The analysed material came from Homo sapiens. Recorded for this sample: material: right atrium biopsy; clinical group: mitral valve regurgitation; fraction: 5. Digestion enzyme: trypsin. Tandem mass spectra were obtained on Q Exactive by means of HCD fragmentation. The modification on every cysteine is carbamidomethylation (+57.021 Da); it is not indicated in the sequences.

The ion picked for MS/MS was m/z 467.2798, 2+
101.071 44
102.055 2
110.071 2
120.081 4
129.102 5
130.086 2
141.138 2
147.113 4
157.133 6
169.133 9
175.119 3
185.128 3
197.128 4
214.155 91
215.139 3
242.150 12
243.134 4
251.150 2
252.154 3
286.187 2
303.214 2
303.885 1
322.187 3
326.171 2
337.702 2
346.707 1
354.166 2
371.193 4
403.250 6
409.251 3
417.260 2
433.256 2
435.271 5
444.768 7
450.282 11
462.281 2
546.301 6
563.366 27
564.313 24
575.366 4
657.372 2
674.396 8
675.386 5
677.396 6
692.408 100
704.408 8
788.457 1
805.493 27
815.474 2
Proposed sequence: QLELKFR
ID confidence: likely
Competing matches: none
Fragment ions:
101.071 → a1
102.055 → Imm-E
120.081 → Imm-F
175.119 → y1
214.155 → a2
215.139 → internal LE-CO
242.150 → b2
243.134 → internal LE
322.187 → y2
337.702 → y5-H2O++
346.707 → y5++
354.166 → b3-NH3
371.193 → b3
403.250 → y6++
433.256 → y3-NH3
450.282 → y3
563.366 → y4
674.396 → y5-H2O
675.386 → y5-NH3
692.408 → y5
805.493 → y6